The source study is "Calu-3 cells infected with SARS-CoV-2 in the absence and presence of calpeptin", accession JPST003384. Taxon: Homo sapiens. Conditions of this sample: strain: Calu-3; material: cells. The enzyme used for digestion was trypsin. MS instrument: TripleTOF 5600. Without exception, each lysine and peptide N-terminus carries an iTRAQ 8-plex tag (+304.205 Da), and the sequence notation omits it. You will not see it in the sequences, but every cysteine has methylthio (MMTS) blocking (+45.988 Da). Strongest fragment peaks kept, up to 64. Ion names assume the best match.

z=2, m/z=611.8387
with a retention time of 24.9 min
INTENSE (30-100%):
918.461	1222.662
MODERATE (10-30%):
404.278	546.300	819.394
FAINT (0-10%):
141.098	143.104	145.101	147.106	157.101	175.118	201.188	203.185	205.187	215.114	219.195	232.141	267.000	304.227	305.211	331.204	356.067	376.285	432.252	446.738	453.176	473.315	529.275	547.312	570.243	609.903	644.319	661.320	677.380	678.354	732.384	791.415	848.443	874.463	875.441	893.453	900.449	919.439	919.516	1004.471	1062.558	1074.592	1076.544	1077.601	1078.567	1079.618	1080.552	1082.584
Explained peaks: {"y1": 175.12, "y2-NH3": 215.11, "y2": 232.14, "intact tag": 305.21, "y3": 331.20, "a1": 376.29, "b1": 404.28, "y4": 432.25, "y5-NH3": 529.28, "y5": 546.30, "y6": 661.32, "b4": 677.38, "b5": 791.42, "y8": 819.39, "b6-H2O": 874.46, "b6-NH3": 875.44, "prec": 1222.66}
Suggested sequence: VSADNTVGR, almost certain
Modified residues: only the fixed ones; Elemental formula: C43[13C]7H87N16[15N]O18; Monoisotopic mass: 1221.6620 Da; Cleavages seen: 7 of 8; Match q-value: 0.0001; From protein: Eukaryotic translation initiation factor 3 subunit F (EIF3F, O00303); Location: 298-306; Protein's organism: Homo sapiens; Neutral mass: 1221.663 Da